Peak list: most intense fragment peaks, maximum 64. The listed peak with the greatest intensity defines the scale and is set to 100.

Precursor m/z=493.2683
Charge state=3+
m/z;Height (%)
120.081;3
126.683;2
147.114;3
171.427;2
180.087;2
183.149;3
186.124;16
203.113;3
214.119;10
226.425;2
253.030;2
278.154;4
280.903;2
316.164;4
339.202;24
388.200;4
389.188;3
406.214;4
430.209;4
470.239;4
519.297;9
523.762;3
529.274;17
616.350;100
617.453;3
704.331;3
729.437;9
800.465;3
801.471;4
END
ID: NVFSVMALPLQMK (prob. 99%)
Modified residues: none
Calculated mass: 1476.7833 Da
Error: -0.1 ppm
Backbone bonds with an ion: 8 of 12
Protein: Surfeit locus protein 6 homolog (LOC113492577, A0A7E5VC54)
Position in protein: 25-37
Measured neutral mass: 1476.783 Da
Fragment ions: 120.081 (immonium F) | 147.114 (y1+) | 186.124 (a2+) | 214.119 (b2+) | 278.154 (y2+) | 339.202 (int. PLQ) | 388.200 (y3-H2O+) | 389.188 (y3-NH3+) | 406.214 (y3+) | 430.209 (b4-H2O+) | 519.297 (y4+) | 529.274 (b5-H2O+) | 616.350 (y5+) | 729.437 (y6+) | 800.465 (y7+)

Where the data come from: Species in the dataset: Spodoptera frugiperda and Trichoplusia ni. Sample details: strain: High Five; material: cells; extract: tryptic peptides, high pH reversed-phase prefractionated; method: MaxQuant Andromeda peak list, HCD FTMS. The protein sample was treated with trypsin for digestion. Multiply charged fragments may be listed at their singly charged m/z, since the data were charge-deconvoluted.